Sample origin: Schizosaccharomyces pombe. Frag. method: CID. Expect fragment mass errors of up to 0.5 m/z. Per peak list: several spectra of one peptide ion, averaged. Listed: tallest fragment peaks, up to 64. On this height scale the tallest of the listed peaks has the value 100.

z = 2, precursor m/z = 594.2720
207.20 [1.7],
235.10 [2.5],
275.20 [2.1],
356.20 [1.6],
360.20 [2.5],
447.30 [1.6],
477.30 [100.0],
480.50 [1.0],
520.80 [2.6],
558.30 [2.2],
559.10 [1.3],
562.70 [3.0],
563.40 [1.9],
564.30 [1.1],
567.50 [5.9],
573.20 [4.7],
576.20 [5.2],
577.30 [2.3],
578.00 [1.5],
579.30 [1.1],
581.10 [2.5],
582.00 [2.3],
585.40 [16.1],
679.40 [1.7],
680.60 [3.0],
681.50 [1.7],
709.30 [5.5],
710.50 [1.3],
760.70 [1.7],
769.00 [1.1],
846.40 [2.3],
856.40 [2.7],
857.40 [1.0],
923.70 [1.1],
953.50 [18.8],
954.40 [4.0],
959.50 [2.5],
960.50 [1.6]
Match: FSPFDFGDAGK (high, 99%)
From protein: Small ribosomal subunit protein uS5m (mrp5, Q10234) | Taxon: Schizosaccharomyces pombe | Order not fixed by the main ion series: D5-D8, A9-K11
Peak labels:
- 235.10: b2
- 275.20: y3
- 477.30: y9++
- 520.80: y10++
- 585.40: parent-H2O++
- 709.30: y7
- 856.40: y8
- 857.40: y8 M+1
- 953.50: y9
- 954.40: y9 M+1